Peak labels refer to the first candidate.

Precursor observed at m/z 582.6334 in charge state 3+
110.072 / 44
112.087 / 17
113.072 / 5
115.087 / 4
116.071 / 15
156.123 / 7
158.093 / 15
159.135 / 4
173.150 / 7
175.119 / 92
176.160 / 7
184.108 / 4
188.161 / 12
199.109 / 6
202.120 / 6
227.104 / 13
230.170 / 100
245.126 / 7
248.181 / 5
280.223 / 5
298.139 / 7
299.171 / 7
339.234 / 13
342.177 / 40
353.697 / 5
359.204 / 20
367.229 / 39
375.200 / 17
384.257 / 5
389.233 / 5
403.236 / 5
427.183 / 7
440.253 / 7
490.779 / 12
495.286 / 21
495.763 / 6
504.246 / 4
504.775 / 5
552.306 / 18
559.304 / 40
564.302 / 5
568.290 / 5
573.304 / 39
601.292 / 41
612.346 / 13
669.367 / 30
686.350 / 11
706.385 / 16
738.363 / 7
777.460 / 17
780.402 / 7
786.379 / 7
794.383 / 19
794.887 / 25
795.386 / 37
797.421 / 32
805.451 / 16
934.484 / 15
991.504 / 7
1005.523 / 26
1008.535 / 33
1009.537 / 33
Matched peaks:
230.17	tag ion
175.12	y(1)
110.07	imm(H)
601.29	y(5)
573.30	b(5) 2+
1009.54	b(4) M+1
1008.54	b(4)
112.09	imm(R-NH3)
375.20	y(3)
158.09	y(1)-NH3
686.35	b(7) 2+
298.14	internal PEA
786.38	b(9) 2+
427.18	internal PEAE
991.50	b(4)-NH3
738.36	y(6)
495.76	b(4)-H2O 2+
564.30	b(5)-H2O 2+
504.78	b(4) 2+
504.25	y(4)
Candidate: (tmt)-K(tmt)C(cam)C(cam)THPEAER
P(correct): 98%
PTMs: a TMT 6/10/11-plex tag on the N-terminus, a TMT 6/10/11-plex tag on K1, carbamidomethylation on C2 and carbamidomethylation on C3
Elemental formula: C66[13C]8H122N20[15N]2O22S2
Backbone bonds with an ion: 5 of 9
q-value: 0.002
From protein: Albumin (ALB, P49064)
Protein positions: 460-469
Organism: Felis catus
Precursor neutral mass: 1744.878 Da
Termini: one end was not made by the enzyme

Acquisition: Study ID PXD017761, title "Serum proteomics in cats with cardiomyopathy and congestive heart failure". organism=Felis catus. The study looks for serum protein biomarkers of feline primary cardiomyopathy with congestive heart failure. Serum from cats with cardiomyopathy and congestive heart failure, cats with asymptomatic cardiomyopathy and healthy cats was compared by TMT-based quantitative proteomics. Each run is a TMT sixplex pool of five samples plus a pooled internal standard. Experimental condition: material: serum. Digested with trypsin. The experiment used Q Exactive as its mass spectrometer.